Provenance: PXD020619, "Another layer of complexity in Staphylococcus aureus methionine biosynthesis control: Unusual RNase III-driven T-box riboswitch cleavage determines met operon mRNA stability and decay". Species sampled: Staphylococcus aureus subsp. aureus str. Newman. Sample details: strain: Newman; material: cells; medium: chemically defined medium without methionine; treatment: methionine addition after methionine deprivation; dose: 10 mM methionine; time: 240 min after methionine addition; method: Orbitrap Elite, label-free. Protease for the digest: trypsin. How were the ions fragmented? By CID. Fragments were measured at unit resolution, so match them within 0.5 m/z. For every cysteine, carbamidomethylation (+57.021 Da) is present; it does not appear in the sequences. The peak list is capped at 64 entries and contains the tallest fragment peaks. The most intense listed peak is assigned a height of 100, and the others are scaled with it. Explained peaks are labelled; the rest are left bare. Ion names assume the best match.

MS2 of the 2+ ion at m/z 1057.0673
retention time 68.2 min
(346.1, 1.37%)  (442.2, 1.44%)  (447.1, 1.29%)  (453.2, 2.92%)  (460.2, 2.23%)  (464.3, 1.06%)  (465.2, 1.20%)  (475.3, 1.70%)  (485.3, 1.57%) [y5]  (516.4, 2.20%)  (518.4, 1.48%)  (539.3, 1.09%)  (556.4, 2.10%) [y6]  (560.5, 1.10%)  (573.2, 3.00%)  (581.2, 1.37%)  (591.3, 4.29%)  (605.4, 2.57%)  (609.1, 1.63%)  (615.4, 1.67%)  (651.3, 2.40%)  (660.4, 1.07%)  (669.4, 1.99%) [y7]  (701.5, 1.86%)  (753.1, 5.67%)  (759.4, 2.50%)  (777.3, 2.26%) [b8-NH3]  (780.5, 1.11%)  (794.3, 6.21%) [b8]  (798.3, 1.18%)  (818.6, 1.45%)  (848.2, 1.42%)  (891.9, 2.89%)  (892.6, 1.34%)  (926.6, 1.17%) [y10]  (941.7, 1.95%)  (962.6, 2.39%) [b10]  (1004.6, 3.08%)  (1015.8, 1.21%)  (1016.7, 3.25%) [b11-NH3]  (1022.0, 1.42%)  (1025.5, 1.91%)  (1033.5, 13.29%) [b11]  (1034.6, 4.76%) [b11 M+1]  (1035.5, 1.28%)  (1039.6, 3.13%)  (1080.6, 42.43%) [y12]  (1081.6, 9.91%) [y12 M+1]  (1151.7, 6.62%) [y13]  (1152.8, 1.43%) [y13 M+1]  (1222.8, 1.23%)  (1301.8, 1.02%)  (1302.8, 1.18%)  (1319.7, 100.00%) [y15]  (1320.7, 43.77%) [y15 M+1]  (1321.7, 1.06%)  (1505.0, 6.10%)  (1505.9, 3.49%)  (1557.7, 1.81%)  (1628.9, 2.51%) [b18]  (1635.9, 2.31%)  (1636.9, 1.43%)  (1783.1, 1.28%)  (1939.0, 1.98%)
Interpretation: GSGSVFMKPAAPGTGVIAGGPVR
Reliability: 90%
Modified residues: none
Elemental formula: C93H153N27O27S
Error: +2.4 ppm
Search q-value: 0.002
Precursor neutral mass: 2112.120 Da